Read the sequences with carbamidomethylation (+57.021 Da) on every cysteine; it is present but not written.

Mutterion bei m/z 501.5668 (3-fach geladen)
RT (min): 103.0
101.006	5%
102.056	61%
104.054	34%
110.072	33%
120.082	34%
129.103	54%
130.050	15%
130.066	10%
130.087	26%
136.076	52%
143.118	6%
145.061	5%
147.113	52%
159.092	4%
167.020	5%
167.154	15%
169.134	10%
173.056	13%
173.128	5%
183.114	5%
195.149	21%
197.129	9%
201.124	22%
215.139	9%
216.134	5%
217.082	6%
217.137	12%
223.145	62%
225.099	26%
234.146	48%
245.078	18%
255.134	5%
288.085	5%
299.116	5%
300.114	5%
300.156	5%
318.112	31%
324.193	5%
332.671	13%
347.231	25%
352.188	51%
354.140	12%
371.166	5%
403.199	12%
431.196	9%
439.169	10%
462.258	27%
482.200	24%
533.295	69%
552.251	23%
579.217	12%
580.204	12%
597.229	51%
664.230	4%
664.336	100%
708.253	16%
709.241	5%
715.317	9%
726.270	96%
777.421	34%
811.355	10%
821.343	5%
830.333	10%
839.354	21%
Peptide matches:
1. HSEQDELMADISK, probability 75%
2. HSQ(+0.98)QDELMADISK, probability 10%
Neutral mass: 1501.679 Da
Ion assignments (best match): immonium E 102.056, immonium M 104.054, immonium H 110.072, y(1)-H2O+ 129.103, y(1)-NH3+ 130.087, y(1)+ 147.113, int IS-CO 173.128, int IS-H2O 183.114, int IS 201.124, y(2)-H2O+ 216.134, int SE 217.082, b(2)+ 225.099, y(2)+ 234.146, int DE 245.078, b(5)++ 299.116, int ADI 300.156, int MAD 318.112, y(6)++ 332.671, y(3)+ 347.231, b(3)+ 354.140, int LMAD 431.196, y(4)+ 462.258, b(4)+ 482.200, y(5)+ 533.295, b(5)-H2O+ 579.217, b(5)-NH3+ 580.204, b(5)+ 597.229, y(6)+ 664.336, b(6)-NH3+ 709.241, b(6)+ 726.270, y(7)+ 777.421, a(7)+ 811.355, b(7)-H2O+ 821.343, b(7)+ 839.354

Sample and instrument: The sample was taken from Homo sapiens. Protease: trypsin. The fragmentation method was HCD.